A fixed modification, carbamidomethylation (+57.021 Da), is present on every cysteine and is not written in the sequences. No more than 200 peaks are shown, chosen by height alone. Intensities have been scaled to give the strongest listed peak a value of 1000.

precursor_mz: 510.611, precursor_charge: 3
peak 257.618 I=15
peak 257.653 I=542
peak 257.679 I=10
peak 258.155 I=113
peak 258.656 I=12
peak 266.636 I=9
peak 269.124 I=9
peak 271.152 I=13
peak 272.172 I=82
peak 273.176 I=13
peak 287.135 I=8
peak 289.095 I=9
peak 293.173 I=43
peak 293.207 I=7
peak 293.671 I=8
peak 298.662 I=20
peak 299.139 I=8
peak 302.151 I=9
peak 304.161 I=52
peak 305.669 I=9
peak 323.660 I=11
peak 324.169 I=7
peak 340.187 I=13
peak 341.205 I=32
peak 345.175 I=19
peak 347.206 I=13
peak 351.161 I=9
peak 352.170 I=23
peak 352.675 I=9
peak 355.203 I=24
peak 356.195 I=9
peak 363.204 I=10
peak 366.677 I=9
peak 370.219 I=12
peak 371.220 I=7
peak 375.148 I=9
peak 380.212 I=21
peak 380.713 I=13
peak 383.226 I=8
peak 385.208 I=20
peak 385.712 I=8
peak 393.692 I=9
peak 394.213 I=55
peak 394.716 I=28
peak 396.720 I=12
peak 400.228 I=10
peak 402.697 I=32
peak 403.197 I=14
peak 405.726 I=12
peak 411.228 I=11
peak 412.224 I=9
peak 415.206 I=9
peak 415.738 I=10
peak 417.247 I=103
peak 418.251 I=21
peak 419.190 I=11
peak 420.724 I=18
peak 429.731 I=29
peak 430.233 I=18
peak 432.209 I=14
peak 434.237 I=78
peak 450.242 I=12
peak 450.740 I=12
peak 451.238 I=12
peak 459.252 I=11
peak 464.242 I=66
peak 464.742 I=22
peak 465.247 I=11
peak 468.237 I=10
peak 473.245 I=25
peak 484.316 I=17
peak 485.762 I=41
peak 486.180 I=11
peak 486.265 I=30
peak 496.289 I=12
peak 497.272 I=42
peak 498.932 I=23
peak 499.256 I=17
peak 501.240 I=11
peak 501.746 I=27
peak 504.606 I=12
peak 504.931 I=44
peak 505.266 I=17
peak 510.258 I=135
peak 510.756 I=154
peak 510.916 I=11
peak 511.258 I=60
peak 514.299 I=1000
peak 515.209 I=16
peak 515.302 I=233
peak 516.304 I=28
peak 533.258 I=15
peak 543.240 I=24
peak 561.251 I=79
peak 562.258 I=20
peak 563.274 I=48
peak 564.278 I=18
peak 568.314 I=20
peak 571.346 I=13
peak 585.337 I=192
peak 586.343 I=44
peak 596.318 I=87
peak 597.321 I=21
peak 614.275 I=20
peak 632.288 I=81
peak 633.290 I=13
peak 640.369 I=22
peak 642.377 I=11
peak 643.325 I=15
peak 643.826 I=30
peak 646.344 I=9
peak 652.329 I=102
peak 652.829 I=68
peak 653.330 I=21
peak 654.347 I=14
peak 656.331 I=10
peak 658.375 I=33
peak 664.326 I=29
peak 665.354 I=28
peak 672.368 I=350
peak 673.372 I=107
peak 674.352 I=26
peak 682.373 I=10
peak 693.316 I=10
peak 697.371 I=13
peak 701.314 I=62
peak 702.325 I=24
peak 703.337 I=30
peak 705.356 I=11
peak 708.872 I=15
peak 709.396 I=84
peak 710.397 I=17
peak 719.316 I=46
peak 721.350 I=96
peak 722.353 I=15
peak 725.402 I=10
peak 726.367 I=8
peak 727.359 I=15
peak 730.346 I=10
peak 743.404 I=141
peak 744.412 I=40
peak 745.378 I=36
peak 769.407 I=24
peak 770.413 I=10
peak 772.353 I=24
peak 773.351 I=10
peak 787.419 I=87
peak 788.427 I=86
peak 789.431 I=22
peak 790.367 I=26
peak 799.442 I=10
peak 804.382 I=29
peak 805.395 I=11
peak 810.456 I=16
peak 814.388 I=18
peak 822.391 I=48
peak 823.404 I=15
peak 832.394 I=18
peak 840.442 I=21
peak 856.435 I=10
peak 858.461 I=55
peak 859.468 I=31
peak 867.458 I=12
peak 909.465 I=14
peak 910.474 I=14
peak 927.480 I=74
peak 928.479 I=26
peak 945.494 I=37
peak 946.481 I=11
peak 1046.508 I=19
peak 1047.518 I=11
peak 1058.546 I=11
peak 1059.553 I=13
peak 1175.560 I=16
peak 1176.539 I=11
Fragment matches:
304.161 y2
417.247 y3
514.299 y4
257.653 y4²⁺
585.337 y5
293.173 y5²⁺
672.368 y6
743.404 y7
1046.508 y10
1175.560 y11
652.329 y12²⁺
708.872 y13²⁺
484.316 b4
571.346 b5
658.375 b6
787.419 b7
394.213 b7²⁺
858.461 b8
429.731 b8²⁺
945.494 b9
473.245 b9²⁺
287.135 y2-NH3
496.289 y4-H2O
497.272 y4-NH3
568.314 y5-NH3
725.402 y7-H2O
363.204 y7-H2O²⁺
643.325 y12-H2O²⁺
640.369 b6-H2O
769.407 b7-H2O
385.208 b7-H2O²⁺
840.442 b8-H2O
420.724 b8-H2O²⁺
927.480 b9-H2O
464.242 b9-H2O²⁺
504.606 prec-H2O³⁺
504.931 prec-NH3³⁺
340.187 int PLE
345.175 int KES
375.148 int SSEA
432.209 int KESS
258.155 y4²⁺ M+1
258.656 y4²⁺ M+2
293.671 y5²⁺ M+1
385.712 b7-H2O²⁺ M+1
394.716 b7²⁺ M+1
418.251 y3 M+1
430.233 b8²⁺ M+1
464.742 b9-H2O²⁺ M+1
465.247 b9-H2O²⁺ M+2
505.266 prec-NH3³⁺ M+1
515.302 y4 M+1
516.304 y4 M+2
586.343 y5 M+1
652.829 y12²⁺ M+1
653.330 y12²⁺ M+2
673.372 y6 M+1
744.412 y7 M+1
770.413 b7-H2O M+1
788.427 b7 M+1
789.431 b7 M+2
859.468 b8 M+1
928.479 b9-H2O M+1
1047.518 y10 M+1
Peptide candidates: {"LIKESSEASAPLER": "99%"}
Chemical formula: C65H112N18O24
Intensity explained: 63%
Source protein: 2-oxoisovalerate dehydrogenase subunit alpha (MXAN_4564, Q1D3P1)
Location: 6-19
Organism: Myxococcus xanthus
Precursor neutral mass: 1528.811 Da
Residues the ladder does not order: E13-R14
Likely interfering peptide: GGRVPELTGTESTAR (3+), giving b3 271.152, y3 347.206, b4 370.219, y4 434.237, b6 596.318, y6 664.326, b7 709.396, y7 721.350, y8 822.391

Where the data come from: Biological source: Myxococcus xanthus DK 1622. Sample conditions: strain: DK1622 background; material: cells. Cleavage enzyme: trypsin. Tandem mass spectra were obtained on Orbitrap Exploris 480 by means of HCD fragmentation.